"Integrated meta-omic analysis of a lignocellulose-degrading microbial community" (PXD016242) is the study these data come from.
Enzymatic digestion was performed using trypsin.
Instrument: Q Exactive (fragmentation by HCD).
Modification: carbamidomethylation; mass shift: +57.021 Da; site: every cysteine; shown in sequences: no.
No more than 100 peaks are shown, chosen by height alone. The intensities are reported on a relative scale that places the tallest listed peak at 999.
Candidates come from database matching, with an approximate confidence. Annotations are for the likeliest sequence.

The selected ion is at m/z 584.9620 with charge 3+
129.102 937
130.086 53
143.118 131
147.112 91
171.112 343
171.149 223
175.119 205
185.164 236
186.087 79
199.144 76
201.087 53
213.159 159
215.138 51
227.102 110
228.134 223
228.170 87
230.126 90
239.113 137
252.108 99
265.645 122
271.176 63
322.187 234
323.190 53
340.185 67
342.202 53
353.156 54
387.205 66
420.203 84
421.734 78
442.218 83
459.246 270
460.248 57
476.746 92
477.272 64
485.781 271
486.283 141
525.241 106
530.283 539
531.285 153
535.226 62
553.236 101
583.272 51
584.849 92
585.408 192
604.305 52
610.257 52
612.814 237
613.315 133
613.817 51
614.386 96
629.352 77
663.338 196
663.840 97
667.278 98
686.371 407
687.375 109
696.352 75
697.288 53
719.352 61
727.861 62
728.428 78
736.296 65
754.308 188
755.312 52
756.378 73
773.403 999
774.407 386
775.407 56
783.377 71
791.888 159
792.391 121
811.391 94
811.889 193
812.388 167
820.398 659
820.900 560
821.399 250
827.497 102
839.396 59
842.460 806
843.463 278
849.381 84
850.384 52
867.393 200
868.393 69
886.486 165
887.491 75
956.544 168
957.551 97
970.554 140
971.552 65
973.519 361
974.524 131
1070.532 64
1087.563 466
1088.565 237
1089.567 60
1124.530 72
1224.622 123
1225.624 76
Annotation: 175.119: y1; 322.187: y2; 459.246: y3; 230.126: y3++; 530.283: y4; 265.645: y4++; 629.352: y5; 686.371: y6; 773.403: y7; 387.205: y7++; 886.486: y8; 973.519: y9; 1087.563: y10; 1224.622: y11; 612.814: y11++; 663.338: y12++; 727.861: y13++; 791.888: y15++; 820.398: y16++; 171.112: b2; 228.134: b3; 867.393: b9; 1124.530: b12; 442.218: y3-NH3; 756.378: y7-NH3; 1070.532: y10-NH3; 604.305: y11-NH3++; 719.352: y13-NH3++; 783.377: y15-NH3++; 811.391: y16-H2O++; 811.889: y16-NH3++; 849.381: b9-H2O; 143.118: a2; 839.396: a9; 186.087: internal GGA; 201.087: internal AE; 239.113: internal TH; 252.108: internal HN; 353.156: internal THN; 323.190: y2 iso1; 460.248: y3 iso1; 531.285: y4 iso1; 613.315: y11++ iso1; 613.817: y11++ iso2; 663.840: y12++ iso1; 687.375: y6 iso1; 774.407: y7 iso1; 775.407: y7 iso2; 792.391: y15++ iso1; 812.388: y16-NH3++ iso1; 820.900: y16++ iso1; 821.399: y16++ iso2; 850.384: b9-H2O iso1; 868.393: b9 iso1; 887.491: y8 iso1; 974.524: y9 iso1; 1088.565: y10 iso1; 1089.567: y10 iso2; 1225.624: y11 iso1
Top candidate: LGGAETHNSISGVAHFR
Confidence: 0.99
Calculated monoisotopic mass: 1751.8703 Da
Precursor mass error: -3.5 ppm
Intensity explained: 64%
Backbone bonds with an ion: 16 of 16
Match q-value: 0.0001
From protein: Carboxyl transferase (Cthe_0699, A3DDA5)
Position in protein: 213-229
Species: Acetivibrio thermocellus
Observed mass: 1751.864 Da
Residues whose order the peaks leave open: none
Further peaks fit a co-eluting peptide: VLEVNPELKK, 2+, precursor 584.85. Ions: 147.112: y1; 213.159: b2; 342.202: b3; 614.386: y5; 728.428: y6; 827.497: y7; 956.544: y8